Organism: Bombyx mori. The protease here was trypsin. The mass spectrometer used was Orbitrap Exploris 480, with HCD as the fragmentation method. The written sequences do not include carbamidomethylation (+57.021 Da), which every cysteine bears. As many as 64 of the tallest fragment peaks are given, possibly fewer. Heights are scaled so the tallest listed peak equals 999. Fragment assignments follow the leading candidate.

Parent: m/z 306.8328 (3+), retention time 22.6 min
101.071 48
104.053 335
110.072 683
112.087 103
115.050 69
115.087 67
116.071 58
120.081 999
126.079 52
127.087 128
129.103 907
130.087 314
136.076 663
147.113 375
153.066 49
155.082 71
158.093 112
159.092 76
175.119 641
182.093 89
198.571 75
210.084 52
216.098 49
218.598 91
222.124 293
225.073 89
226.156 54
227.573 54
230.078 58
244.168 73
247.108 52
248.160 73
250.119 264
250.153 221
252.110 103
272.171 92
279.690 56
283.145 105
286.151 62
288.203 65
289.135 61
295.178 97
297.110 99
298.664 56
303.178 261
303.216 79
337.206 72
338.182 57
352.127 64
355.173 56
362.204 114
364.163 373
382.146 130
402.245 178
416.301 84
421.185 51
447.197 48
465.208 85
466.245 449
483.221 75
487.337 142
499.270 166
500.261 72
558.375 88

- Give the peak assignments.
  {"104.053": "imm(M)", "112.087": "imm(R-NH3)", "158.093": "y1-NH3+", "175.119": "y1+", "244.168": "y4++", "279.690": "y5++", "303.216": "y2+", "337.206": "y6++", "416.301": "y3+", "487.337": "y4+", "558.375": "y5+"}

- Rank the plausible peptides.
  MNDAAIKR
Est. probability: 99%
Also possible: none

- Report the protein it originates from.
  Nesprin-1 (A0A8R2LZE5), residues 2315 to 2322 (shared; other genes: 8).

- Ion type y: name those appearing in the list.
  y1, y2, y3, y4, y5 and y6.

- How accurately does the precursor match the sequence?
  Calc. m/z 306.8324, error +1.4 ppm.